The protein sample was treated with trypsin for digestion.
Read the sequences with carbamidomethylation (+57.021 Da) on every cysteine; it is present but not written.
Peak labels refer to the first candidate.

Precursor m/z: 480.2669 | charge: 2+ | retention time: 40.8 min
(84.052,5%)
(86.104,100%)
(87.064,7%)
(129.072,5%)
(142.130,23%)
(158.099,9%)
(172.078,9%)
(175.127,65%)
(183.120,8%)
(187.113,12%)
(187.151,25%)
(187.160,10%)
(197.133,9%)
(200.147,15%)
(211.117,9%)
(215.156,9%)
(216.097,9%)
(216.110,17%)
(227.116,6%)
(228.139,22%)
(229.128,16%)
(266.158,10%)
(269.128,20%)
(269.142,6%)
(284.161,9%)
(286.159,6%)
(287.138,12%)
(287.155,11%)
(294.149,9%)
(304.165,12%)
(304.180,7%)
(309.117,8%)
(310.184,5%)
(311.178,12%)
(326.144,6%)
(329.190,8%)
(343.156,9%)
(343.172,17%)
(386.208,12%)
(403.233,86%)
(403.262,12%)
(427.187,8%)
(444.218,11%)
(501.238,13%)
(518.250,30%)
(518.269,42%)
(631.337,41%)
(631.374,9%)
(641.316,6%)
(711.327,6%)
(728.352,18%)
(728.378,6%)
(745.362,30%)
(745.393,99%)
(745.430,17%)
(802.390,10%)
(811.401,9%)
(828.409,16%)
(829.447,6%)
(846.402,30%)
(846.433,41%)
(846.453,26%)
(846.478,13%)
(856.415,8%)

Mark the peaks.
{"304.165": "y2", "403.233": "y3", "518.250": "y4", "631.337": "y5", "745.393": "y6", "846.433": "y7", "287.138": "y2-NH3", "386.208": "y3-NH3", "501.238": "y4-NH3", "728.352": "y6-NH3", "828.409": "y7-H2O"}

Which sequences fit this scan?
ITNLDVER
Match confidence: confident, 99%

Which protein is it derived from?
Nitrogen fixation protein NifU (nifU, A0A1V3ABQ3, Helicobacter pylori), residues 106 to 113 (other genes whose proteins hold it: 31).

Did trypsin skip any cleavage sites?
Missed cleavages: none.

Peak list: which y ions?
y2, y3, y4, y5, y6 and y7.